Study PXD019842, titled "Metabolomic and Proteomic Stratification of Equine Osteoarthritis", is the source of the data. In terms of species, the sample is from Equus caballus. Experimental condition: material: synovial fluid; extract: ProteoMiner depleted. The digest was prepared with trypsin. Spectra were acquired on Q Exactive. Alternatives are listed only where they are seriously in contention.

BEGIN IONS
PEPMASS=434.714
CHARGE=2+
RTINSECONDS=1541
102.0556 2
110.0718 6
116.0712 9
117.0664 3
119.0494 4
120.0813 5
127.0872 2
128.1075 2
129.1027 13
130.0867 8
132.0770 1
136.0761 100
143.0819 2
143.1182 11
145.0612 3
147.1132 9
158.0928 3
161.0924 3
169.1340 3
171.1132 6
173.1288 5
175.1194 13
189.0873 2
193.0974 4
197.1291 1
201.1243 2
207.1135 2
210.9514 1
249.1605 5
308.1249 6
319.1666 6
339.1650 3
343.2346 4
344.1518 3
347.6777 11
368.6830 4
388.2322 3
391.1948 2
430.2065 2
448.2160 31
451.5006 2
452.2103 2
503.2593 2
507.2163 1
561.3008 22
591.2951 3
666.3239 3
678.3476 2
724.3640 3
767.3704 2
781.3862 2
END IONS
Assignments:
175.12: y(1)+ +R
391.19: y(3)+ +SE
448.22: y(4)+ +G
561.30: y(5)+ +L
724.36: y(6)+ +Y
781.39: y(7)+ +G
145.06: b(2)+ +SG
308.12: b(3)+ +Y
158.09: y(1)-NH3+
430.21: y(4)-H2O+
117.07: a(2)+
143.12: int LG-CO
171.11: int LG
102.06: imm(E)
136.08: imm(Y)
Proposed sequence: SGYLGSER
Posterior probability: 0.99
Mods: none
Explained intensity: 60%
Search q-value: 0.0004
Source protein: Ezrin (EZR, F7BPT4)
Residues: 222-229
Species: Equus caballus
Residues the ladder does not order: S6-E7